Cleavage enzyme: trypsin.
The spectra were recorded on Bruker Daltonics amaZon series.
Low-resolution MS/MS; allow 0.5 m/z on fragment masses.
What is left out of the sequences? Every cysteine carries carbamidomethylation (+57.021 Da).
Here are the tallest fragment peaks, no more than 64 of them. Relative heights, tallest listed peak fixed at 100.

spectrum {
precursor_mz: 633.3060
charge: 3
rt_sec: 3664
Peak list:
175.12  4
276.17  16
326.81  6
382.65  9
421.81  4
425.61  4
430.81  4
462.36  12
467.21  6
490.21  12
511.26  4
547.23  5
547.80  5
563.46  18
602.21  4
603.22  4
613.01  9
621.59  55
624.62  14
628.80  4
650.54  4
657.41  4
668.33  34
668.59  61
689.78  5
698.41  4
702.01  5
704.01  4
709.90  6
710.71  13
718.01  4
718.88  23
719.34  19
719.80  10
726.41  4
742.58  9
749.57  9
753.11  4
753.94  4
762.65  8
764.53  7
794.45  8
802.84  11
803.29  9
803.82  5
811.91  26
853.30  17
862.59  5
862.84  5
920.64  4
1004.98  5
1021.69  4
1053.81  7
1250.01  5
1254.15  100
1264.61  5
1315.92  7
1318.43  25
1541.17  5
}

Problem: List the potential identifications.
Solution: NHVDAINITDNQTSVTR
Confidence: very strong, 99%

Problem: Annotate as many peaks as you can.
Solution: 175.12 = y(1), 276.17 = y(2), 382.65 = b(7)(2+), 462.36 = y(4), 490.21 = b(9)(2+), 511.26 = y(9)(2+), 547.23 = b(10)(2+), 563.46 = y(5), 624.62 = y(11)(2+), 650.54 = b(6), 668.59 = b(12)(2+), 709.90 = b(13)-H2O(2+), 710.71 = b(13)-NH3(2+), 718.88 = b(13)(2+), 762.65 = b(14)(2+), 764.53 = b(7), 802.84 = b(15)-H2O(2+), 811.91 = b(15)(2+), 862.59 = b(16)(2+), 920.64 = y(8), 1021.69 = y(9)

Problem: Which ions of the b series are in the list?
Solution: b6, b7, b9, b10, b12, b13, b14, b15 and b16.